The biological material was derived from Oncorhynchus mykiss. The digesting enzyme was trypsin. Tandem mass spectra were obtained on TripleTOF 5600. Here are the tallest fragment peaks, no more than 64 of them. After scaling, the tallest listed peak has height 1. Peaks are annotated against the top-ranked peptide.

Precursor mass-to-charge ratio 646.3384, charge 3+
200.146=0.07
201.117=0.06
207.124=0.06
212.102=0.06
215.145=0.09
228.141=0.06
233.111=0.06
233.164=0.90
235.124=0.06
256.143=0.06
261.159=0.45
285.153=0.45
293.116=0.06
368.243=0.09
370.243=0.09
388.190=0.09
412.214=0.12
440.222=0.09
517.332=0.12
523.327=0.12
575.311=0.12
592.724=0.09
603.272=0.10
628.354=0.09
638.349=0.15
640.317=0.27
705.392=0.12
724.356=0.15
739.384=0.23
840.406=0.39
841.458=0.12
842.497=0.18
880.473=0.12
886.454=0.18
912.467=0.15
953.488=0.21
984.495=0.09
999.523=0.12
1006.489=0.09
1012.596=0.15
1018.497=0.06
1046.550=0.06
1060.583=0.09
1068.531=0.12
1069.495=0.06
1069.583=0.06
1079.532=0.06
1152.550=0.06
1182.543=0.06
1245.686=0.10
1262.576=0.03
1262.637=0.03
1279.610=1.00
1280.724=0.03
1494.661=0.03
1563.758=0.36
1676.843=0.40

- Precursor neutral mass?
  Computed: 1935.993 Da. Method: (m/z − 1.00728) × 3.

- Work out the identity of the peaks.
  523.327 [y4]; 638.349 [y5]; 840.406 [y7]; 953.488 [y8]; 1068.531 [y9]; 1182.543 [y10]; 1279.610 [y11]; 640.317 [y11++]; 1563.758 [y14]; 1676.843 [y15]; 912.467 [y16++]; 261.159 [b2]; 1262.576 [y11-NH3]; 233.164 [a2]; 212.102 [internal-PN]; 285.153 [internal-IGN]

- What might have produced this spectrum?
    LFIGNLPNDISDDTFKK (99%)

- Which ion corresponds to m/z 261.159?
  The ion at m/z 261.159 is b2, corresponding to the first 2 residues (LF), charge 1+.

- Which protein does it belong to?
  RRM domain-containing protein (A0A8C7TGT8), residues 277 to 293 (not unique: other genes encoding it, 6).

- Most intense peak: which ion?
  You are looking at y11 at m/z 1279.610, which corresponds to the last 11 residues (PNDISDDTFKK), charge 1+.